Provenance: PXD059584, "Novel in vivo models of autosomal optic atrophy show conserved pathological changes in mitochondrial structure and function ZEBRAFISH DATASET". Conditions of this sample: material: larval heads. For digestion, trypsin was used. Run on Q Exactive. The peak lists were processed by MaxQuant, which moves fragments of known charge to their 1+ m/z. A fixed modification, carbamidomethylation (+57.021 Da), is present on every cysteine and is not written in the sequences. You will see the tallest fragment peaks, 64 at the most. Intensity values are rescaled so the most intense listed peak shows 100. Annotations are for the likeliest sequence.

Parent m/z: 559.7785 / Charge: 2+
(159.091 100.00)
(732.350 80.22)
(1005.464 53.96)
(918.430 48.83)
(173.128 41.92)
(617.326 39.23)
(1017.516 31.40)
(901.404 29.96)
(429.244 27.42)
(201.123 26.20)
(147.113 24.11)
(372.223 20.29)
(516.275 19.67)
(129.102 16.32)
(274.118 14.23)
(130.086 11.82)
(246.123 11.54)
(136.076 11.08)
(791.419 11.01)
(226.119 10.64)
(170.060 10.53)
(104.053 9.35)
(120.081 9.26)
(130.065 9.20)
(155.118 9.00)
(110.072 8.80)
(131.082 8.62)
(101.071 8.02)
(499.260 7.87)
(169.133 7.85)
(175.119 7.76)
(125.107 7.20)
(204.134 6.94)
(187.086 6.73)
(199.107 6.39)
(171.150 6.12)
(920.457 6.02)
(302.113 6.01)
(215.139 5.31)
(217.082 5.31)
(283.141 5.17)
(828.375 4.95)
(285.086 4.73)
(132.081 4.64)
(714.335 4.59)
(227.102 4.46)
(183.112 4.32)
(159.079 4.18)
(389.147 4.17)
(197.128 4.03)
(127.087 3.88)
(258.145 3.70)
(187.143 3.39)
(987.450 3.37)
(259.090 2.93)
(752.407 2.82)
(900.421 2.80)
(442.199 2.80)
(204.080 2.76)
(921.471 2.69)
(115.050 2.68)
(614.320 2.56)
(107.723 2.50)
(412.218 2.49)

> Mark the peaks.
m/z 147.113: y1 +K
m/z 372.223: y3 +PQ
m/z 429.244: y4 +G
m/z 516.275: y5 +S
m/z 617.326: y6 +T
m/z 732.350: y7 +D
m/z 918.430: y8 +W
m/z 1005.464: y9 +S
m/z 201.123: b2 +LS
m/z 129.102: y1-H2O
m/z 130.086: y1-NH3
m/z 258.145: y2-NH3
m/z 412.218: y4-NH3
m/z 714.335: y7-H2O
m/z 900.421: y8-H2O
m/z 901.404: y8-NH3
m/z 987.450: y9-H2O
m/z 183.112: b2-H2O
m/z 173.128: a2
m/z 217.082: DT internal
m/z 226.119: PQ internal
m/z 246.123: SW-CO internal
m/z 274.118: SW internal
m/z 283.141: GPQ internal
m/z 302.113: WD internal
m/z 389.147: SWD internal
m/z 101.071: imm. Q
m/z 159.091: imm. W

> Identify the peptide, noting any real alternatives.
LSWDTSGPQK
Confidence: very strong, 99%
Not ruled out: none

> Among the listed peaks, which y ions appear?
y1, y3, y4, y5, y6, y7, y8 and y9.